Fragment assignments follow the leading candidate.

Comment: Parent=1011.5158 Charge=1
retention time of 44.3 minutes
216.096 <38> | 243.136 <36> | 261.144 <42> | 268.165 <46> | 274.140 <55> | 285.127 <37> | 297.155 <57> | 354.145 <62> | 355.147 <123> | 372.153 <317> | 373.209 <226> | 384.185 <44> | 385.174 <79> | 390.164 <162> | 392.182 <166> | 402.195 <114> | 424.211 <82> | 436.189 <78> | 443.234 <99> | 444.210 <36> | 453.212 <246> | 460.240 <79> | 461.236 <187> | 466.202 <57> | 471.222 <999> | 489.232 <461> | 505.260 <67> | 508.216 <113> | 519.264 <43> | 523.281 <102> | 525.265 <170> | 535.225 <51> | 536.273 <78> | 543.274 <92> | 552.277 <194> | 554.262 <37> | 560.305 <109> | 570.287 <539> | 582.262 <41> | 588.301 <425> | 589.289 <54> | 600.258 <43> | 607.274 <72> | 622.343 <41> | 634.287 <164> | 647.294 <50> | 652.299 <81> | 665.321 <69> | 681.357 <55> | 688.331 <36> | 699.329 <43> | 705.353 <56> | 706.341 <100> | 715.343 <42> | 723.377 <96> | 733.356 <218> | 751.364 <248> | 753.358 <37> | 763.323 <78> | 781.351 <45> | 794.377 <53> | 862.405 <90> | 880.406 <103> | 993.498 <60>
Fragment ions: y2 261.144, y3 424.211, y4 523.281, y5 622.343, b2 216.096, b4 390.164, b5 489.232, b6 588.301, b7 751.364, b8 880.406, y2-H2O 243.136, y4-H2O 505.260, b4-H2O 372.153, b5-H2O 471.222, b6-H2O 570.287, b7-H2O 733.356, b8-H2O 862.405, a5 461.236, a6 560.305, a7 723.377, prec-H2O 993.498, SSV internal 274.140, SSVV internal 373.209, VYE internal 392.182, QSSV internal 402.195
Proposed sequence: SQSSVVYEI
Confidence: 99%
Modifications: none | Mass error: +16.3 ppm | Backbone bonds with an ion: 6 of 8 | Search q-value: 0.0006 | From protein: Protocadherin Fat 1 (FAT1, Q14517) | Protein positions: 1693-1701 | Taxon: Homo sapiens

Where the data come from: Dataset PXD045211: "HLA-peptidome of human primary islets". The sample derives from Homo sapiens. Was there a digestion step? No, the peptides were measured without protease treatment. The instrument used was timsTOF SCP.